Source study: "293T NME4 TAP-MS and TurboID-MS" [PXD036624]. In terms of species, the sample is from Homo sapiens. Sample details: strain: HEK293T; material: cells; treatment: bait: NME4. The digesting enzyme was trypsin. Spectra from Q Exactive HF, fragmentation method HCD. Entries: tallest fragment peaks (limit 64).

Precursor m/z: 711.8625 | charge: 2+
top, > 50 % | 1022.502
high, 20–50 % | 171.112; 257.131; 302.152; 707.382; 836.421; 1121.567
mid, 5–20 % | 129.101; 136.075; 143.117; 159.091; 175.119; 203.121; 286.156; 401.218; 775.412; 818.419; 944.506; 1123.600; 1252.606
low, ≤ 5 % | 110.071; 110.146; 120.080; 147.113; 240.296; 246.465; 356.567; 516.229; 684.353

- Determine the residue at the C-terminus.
  It is arginine (R).

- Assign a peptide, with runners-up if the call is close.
  VAMVWEGYNVVR
Est. probability: 99%

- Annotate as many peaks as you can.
  imm Y (136.08), a2+ (143.12), imm W (159.09), b2+ (171.11), y1+ (175.12), int(VW) (286.16), b3+ (302.15), b4+ (401.22), y6+ (707.38), y7-H2O+ (818.42), y7+ (836.42), y8+ (1022.50), y9+ (1121.57), y10+ (1252.61)

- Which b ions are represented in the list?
  b2, b3 and b4.

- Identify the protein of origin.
  Nucleoside diphosphate kinase, mitochondrial (NME4, O00746), residues 107 to 118.

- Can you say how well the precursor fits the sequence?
  The error is -1.5 ppm relative to the theoretical m/z of 711.8636.

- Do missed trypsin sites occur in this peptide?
  No site was missed.